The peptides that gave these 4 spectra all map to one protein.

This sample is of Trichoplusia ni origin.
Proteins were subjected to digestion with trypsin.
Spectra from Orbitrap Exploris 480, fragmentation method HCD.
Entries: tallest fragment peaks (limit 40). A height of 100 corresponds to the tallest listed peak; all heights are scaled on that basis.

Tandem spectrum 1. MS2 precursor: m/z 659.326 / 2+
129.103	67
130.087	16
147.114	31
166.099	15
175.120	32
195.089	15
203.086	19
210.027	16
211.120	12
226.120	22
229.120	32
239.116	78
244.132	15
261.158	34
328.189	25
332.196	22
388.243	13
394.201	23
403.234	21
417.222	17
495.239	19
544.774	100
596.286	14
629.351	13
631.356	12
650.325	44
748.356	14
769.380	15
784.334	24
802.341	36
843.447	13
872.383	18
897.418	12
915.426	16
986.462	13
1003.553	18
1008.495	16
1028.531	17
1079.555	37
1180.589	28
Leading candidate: HTAFESELAANK, high, 99%
Interpreted peaks: 239.116 b2; 129.103 y1-H2O; 650.325 parent-H2O^2+; 1079.555 y10; 802.341 b7; 261.158 y2; 147.114 y1; 1180.589 y11; 784.334 b7-H2O; 332.196 y3; 403.234 y4; 915.426 b8; 1008.495 y9; 130.087 y1-NH3; 244.132 y2-NH3; 986.462 b9; 211.120 a2; 897.418 b8-H2O

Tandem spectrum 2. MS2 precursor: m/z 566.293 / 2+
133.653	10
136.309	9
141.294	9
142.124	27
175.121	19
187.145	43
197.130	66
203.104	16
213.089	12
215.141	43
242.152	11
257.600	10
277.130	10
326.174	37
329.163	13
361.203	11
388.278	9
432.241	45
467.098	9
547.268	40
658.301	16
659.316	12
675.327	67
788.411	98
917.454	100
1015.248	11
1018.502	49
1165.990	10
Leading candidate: LTELQDAWR, high, 99%
Interpreted peaks: 917.454 y7; 788.411 y6; 675.327 y5; 197.130 b2-H2O; 1018.502 y8; 432.241 y3; 187.145 a2; 215.141 b2; 547.268 y4; 326.174 b3-H2O; 175.121 y1; 658.301 y5-NH3; 329.163 y5-H2O^2+; 361.203 y2; 242.152 internal LQ

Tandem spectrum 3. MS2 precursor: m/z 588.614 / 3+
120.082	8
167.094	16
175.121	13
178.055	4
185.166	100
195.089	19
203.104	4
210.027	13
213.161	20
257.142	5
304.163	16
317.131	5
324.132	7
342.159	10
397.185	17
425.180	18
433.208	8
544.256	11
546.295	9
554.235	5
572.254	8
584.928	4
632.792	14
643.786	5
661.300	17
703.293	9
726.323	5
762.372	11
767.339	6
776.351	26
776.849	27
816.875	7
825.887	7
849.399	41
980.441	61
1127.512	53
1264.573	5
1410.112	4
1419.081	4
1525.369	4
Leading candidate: LVTEGHFMSSEIEER, high, 99%
Interpreted peaks: 185.166 a2; 980.441 y8; 1127.512 y9; 849.399 y7; 776.849 y13^2+ iso1; 776.351 y13^2+; 213.161 b2; 195.089 internal GH; 425.180 internal TEGH; 661.300 y11^2+; 304.163 y2; 167.094 internal GH-CO; 632.792 y10^2+; 175.121 y1; 762.372 y6; 342.159 internal GHF; 546.295 y4; 433.208 y3; 120.082 imm. F; 825.887 y14^2+; 324.132 internal EGH; 816.875 y14-H2O^2+; 767.339 y13-H2O^2+; 1264.573 y10

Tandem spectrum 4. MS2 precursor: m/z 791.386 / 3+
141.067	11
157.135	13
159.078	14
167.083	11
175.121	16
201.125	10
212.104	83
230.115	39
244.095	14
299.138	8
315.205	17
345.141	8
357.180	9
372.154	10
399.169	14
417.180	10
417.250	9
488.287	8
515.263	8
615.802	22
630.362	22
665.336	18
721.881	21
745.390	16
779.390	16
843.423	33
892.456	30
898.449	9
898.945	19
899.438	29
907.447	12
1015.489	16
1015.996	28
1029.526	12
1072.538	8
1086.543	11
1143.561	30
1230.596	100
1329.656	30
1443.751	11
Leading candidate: ASALSEQGADLVSGGHFDAAAIER, high, 99%
Interpreted peaks: 1230.596 y12; 212.104 b3-H2O; 230.115 b3; 843.423 y17^2+; 892.456 y8; 1143.561 y11; 1329.656 y13; 1015.996 y20^2+ iso1; 615.802 y12^2+; 630.362 y6; 721.881 y14^2+; 898.945 y18-NH3^2+; 665.336 y13^2+; 1015.489 y20^2+; 779.390 y15^2+; 745.390 y7; 175.121 y1; 159.078 b2; 244.095 internal GAD; 1029.526 y9; 907.447 y18^2+; 1086.543 y10; 141.067 b2-H2O; 372.154 internal QGAD; 201.125 internal LS; 417.250 y3; 357.180 internal GADL; 898.449 y18-H2O^2+; 345.141 internal SEQ; 488.287 y4; 515.263 y9^2+

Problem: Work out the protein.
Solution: Spectrin beta chain, non-erythrocytic 1 isoform X1 (LOC113507246, A0A7E5WZP3).